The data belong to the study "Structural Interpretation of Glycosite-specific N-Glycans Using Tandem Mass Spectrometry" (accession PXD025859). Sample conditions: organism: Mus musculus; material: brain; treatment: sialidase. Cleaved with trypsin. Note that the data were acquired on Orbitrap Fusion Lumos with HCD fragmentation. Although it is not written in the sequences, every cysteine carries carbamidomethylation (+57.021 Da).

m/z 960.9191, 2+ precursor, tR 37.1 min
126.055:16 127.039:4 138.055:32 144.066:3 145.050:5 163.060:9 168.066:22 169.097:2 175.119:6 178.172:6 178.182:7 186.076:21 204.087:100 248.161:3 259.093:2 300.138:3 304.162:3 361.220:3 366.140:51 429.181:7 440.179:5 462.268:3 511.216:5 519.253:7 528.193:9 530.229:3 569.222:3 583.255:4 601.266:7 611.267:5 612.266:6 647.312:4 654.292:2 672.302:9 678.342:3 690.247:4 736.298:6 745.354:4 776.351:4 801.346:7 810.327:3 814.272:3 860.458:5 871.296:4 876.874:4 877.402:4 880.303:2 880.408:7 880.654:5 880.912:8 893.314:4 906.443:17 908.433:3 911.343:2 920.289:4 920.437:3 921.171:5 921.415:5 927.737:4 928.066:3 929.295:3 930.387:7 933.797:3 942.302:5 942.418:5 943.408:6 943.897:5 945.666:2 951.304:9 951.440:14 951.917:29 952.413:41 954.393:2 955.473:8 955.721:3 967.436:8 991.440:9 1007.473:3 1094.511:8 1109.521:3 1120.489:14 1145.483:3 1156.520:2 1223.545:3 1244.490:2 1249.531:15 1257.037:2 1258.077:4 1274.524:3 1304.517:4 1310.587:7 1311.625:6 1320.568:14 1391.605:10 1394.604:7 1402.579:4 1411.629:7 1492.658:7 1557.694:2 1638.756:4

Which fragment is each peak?
m/z 175.119: y1 +R
m/z 304.162: y2 +E
m/z 519.253: y4 +SQ
m/z 647.312: y5 +Q
m/z 776.351: y6 +E
m/z 877.402: y7 +T
m/z 991.440: y8 +N
m/z 1120.489: y9 +E
m/z 1249.531: y10 +E
m/z 1320.568: y11 +A
m/z 1391.605: y12 +A
m/z 1492.658: y13 +T
m/z 876.874: y15 2+ +ME
m/z 169.097: b2 +PA
m/z 300.138: b3 +M
m/z 429.181: b4 +E
m/z 530.229: b5 +T
m/z 601.266: b6 +A
m/z 672.302: b7 +A
m/z 801.346: b8 +E
m/z 930.387: b9 +E
m/z 1145.483: b11 +NT
m/z 1274.524: b12 +E
m/z 1402.579: b13 +Q
m/z 583.255: b6-H2O
m/z 654.292: b7-H2O
m/z 951.917: prec-H2O 2+
m/z 952.413: prec-H2O 2+ 13C

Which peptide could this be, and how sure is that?
* PAMETAAEENTEQSQER [very strong]

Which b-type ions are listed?
b2, b3, b4, b5, b6, b7, b8, b9, b11, b12 and b13.